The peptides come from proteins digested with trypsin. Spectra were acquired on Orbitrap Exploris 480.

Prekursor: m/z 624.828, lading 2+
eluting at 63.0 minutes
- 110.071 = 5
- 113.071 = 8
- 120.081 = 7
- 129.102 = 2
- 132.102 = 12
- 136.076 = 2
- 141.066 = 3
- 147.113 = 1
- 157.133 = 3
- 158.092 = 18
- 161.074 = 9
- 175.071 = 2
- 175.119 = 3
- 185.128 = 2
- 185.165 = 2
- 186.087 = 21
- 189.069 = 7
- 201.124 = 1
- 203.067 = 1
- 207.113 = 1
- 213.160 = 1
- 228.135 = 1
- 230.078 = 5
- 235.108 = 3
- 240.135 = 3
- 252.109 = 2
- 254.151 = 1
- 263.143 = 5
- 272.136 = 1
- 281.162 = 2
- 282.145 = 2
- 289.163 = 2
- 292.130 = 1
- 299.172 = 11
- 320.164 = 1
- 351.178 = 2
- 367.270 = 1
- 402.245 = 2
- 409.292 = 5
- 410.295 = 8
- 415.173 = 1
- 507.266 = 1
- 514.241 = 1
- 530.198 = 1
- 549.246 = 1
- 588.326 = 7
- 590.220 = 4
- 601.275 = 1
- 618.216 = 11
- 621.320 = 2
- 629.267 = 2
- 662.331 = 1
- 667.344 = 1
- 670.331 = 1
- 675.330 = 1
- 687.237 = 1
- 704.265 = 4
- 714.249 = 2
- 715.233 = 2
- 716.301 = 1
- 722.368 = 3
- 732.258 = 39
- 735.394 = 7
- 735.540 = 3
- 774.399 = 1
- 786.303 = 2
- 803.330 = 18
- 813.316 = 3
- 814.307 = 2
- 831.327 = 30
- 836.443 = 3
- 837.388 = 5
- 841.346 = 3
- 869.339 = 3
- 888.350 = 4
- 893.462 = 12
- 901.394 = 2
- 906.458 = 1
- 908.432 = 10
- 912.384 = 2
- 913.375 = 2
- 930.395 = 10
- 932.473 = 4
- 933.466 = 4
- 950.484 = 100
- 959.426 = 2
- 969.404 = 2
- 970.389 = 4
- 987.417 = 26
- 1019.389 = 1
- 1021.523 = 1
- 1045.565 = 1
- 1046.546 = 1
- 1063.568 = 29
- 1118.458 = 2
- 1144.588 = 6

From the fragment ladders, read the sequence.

For the precursor at m/z 624.828 in charge state 2+, the neutral mass is 1247.641 Da.

y series, reading in from the C-terminus, initial value water plus a proton (19.018):
y1 175.119: +156.101 = R
y2 289.163: +114.044 = N
y3 402.245: +113.082 = L/I
y4 588.326: +186.081 = W
y5 735.394: +147.068 = F
y6 836.443: +101.049 = T
y7 893.462: +57.019 = G
y8 950.484: +57.022 = G
y9 1063.568: +113.084 = L/I
Final y -> MH+: 185.08 = a gap that fits A + N, or G + Q (order open)

Reading from the N-terminal end, the b series starts at a proton (1.007):
b2 186.087: +185.080 = a gap that fits A + N, or G + Q (order open)
b3 299.172: +113.085 = L/I

That gives <185.080>LGGTFWLNR; these steps do not settle the rest. I and L are not distinguished.

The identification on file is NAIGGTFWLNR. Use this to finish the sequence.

The gap of 185.080 is NA, calculated 185.080.
The peptide's calculated mass is 1247.641 Da.

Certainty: confident, 99%
Peak annotations:
y1: 175.12
y2: 289.16
y3: 402.25
y4: 588.33
y5: 735.39
y6: 836.44
y7: 893.46
y8: 950.48
y9: 1063.57
b2: 186.09
b3: 299.17
y2-NH3: 272.14
y8-H2O: 932.47
y8-NH3: 933.47
y9-H2O: 1045.57
y9-NH3: 1046.55
b3-H2O: 281.16
b3-NH3: 282.15
a2: 158.09
int AI-CO: 157.13
int AI: 185.13
int LN: 228.14
imm. F: 120.08